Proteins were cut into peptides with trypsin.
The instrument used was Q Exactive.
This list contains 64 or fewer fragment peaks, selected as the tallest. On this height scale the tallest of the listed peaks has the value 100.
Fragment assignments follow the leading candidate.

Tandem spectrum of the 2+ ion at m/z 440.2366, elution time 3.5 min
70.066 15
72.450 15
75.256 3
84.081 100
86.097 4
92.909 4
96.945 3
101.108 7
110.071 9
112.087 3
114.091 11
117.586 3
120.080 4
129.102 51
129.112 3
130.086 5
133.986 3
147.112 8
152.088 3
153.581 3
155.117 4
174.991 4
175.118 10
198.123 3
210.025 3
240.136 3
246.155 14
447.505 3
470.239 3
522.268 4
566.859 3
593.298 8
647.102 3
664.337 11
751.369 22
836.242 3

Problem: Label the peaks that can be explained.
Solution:
175.118 y1
246.155 y2
522.268 y4
593.298 y5
664.337 y6
751.369 y7
198.123 b2-H2O
101.108 a1
84.081 Imm-K-NH3
112.087 Imm-R-NH3
120.080 Imm-F
129.112 Imm-R

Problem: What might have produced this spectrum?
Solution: KSAAFEAR 0.99

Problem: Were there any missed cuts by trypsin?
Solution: Yes: after K1 (1 in all).